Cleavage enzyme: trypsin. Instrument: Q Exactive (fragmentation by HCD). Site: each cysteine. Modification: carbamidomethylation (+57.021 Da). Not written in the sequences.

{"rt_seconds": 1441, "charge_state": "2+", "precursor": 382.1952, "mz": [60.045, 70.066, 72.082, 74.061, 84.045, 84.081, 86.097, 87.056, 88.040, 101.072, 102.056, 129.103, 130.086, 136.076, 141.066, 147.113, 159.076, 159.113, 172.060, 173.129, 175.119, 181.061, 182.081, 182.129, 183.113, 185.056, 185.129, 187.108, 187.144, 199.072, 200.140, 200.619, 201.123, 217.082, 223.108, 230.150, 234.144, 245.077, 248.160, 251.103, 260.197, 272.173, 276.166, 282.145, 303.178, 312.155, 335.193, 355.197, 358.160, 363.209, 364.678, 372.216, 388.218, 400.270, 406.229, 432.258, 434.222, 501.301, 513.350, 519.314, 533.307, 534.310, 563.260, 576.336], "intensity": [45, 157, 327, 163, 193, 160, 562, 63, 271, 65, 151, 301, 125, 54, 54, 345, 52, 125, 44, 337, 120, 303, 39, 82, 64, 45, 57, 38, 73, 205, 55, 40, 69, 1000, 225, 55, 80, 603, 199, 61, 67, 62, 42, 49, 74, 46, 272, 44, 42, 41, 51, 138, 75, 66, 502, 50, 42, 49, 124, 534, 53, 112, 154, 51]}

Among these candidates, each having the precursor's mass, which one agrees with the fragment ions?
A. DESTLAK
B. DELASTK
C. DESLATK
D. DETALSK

Option B.

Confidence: confident, 99%
Peak identities: 217.082 = a2 | 245.077 = b2 | 86.097 = L/I immonium | 519.314 = y5 | 406.229 = y4 | 147.113 = y1 | 129.103 = y1-H2O | 335.193 = y3 | 88.040 = a1 | 248.160 = y2 | 84.045 = E-H2O immonium | 74.061 = T immonium | 84.081 = K-NH3 immonium | 102.056 = E immonium | 130.086 = y1-NH3 | 388.218 = y4-H2O | 185.129 = LA internal | 230.150 = y2-H2O | 141.066 = AS-H2O internal | 159.076 = AS internal | 501.301 = y5-H2O | 60.045 = S immonium | 358.160 = b3